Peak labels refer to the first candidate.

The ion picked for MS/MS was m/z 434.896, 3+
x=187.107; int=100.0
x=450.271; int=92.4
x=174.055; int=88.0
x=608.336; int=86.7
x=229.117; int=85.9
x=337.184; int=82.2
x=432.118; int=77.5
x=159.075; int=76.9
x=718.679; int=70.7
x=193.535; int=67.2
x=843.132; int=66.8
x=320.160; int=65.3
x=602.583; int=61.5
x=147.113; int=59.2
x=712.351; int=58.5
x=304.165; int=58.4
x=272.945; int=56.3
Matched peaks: 147.11 is y1 +K, 337.18 is y2 +W[Trp->Kynurenin], 450.27 is y3 +L, 608.34 is y5 +SA, 229.12 is b2 +ID, 320.16 is y2-17
Match: IDVYGFSALW[Trp->Kynurenin]K
Assignment confidence: probable
Cleavages seen: 5 of 10
Observed mass: 1301.666 Da

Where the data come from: Material from Homo sapiens was analysed. Sample details: material: cells; extract: streptavidin pull-down of biotinylated proteins. Digestion enzyme: trypsin. Run on Q Exactive HF. Note that fragments of known charge are reported as if singly charged.